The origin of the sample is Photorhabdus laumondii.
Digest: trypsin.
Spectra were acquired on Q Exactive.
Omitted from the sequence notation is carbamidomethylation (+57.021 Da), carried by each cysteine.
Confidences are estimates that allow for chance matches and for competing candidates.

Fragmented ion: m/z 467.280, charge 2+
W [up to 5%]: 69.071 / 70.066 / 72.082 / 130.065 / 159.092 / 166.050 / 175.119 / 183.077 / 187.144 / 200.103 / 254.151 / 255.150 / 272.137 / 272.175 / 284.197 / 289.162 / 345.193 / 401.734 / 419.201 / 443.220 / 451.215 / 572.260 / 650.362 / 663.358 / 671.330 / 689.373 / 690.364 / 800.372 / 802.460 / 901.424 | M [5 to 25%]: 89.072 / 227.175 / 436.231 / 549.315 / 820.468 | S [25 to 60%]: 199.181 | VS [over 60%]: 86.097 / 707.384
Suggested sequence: ILGTLFNR
Conf.: very high, 99%
Theoretical neutral mass: 932.5444 Da | Cleavages seen: 7 of 7 | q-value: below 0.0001 | Protein match: Molecular chaperone (GPY51_08460, A0A6L9JI39) | Species: Photorhabdus laumondii
Explained peaks: 86.097 -> imm L/I, 175.119 -> y1+, 199.181 -> a2+, 227.175 -> b2+, 272.137 -> y2-NH3+, 284.197 -> b3+, 289.162 -> y2+, 345.193 -> y6-H2O++, 401.734 -> y7-H2O++, 419.201 -> y3-NH3+, 436.231 -> y3+, 549.315 -> y4+, 650.362 -> y5+, 689.373 -> y6-H2O+, 690.364 -> y6-H2O+ 13C, 707.384 -> y6+, 802.460 -> y7-H2O+, 820.468 -> y7+
Probable co-eluting peptide: AQWLTEVEHMR/3 at m/z 467.23, with 200.103 -> b2+, 443.220 -> y3+, 572.260 -> y4+, 671.330 -> y5+, 800.372 -> y6+, 901.424 -> y7+